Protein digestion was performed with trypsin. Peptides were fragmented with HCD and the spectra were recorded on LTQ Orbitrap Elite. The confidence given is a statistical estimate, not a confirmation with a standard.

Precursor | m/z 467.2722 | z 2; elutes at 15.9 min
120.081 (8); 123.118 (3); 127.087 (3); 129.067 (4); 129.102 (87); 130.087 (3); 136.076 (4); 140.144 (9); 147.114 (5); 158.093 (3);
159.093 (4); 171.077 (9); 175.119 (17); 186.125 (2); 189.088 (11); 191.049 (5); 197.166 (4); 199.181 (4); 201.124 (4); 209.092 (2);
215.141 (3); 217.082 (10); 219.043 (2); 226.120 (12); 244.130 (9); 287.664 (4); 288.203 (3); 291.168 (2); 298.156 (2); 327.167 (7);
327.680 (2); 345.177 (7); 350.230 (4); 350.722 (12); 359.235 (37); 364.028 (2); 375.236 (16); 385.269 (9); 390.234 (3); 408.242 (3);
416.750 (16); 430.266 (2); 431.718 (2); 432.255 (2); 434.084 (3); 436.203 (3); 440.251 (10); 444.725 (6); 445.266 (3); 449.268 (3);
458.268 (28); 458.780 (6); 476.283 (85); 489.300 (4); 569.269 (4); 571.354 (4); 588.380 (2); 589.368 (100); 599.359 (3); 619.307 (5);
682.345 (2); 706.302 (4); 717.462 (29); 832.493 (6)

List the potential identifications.
TDKLTSLR, probability 99%

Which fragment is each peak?
158.093 [y(1)-NH3]; 175.119 [y(1)]; 189.088 [a(2)]; 201.124 [int. SL]; 215.141 [int. LT]; 217.082 [b(2)]; 244.130 [int. DK]; 288.203 [y(2)]; 327.167 [b(3)-H2O]; 345.177 [b(3)]; 350.230 [y(6)-H2O++]; 350.722 [y(6)-NH3++]; 359.235 [y(6)++]; 375.236 [y(3)]; 416.750 [y(7)++]; 430.266 [int. KLTS]; 440.251 [b(4)-H2O]; 476.283 [y(4)]; 571.354 [y(5)-H2O]; 589.368 [y(5)]; 717.462 [y(6)]; 832.493 [y(7)]

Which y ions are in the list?
y1, y2, y3, y4, y5, y6 and y7.